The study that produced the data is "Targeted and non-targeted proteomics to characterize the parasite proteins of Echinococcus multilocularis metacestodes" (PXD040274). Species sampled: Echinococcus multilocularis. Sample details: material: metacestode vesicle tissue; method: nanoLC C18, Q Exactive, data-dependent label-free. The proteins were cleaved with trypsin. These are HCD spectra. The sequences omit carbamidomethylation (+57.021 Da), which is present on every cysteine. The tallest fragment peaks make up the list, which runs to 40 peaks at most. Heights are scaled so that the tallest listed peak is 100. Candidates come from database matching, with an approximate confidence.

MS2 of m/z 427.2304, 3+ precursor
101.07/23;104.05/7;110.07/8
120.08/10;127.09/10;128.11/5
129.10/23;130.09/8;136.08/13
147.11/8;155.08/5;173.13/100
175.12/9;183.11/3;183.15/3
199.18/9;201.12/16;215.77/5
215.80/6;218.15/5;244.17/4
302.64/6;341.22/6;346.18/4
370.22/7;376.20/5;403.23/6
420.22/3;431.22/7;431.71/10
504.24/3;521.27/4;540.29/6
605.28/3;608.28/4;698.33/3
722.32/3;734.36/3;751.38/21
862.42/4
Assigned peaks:
147.11 → y1 +K
218.15 → y2 +A
403.23 → y4 +AN
540.29 → y5 +H
751.38 → y7 +PN
376.20 → y7 2+
201.12 → b2 +SL
129.10 → y1-H2O
130.09 → y1-NH3
734.36 → y7-NH3
862.42 → y8-NH3
431.71 → y8-NH3 2+
183.11 → b2-H2O
173.13 → a2
605.28 → internal-PNHANA
101.07 → imm. Q
110.07 → imm. H
Interpretation: SLSLQPNHANAK
Reliability: 0.99
Not ruled out: none
Formula: C54H90N18O18; Mass error: +1.0 ppm; Bonds covered: 6 of 11; Observed mass: 1278.669 Da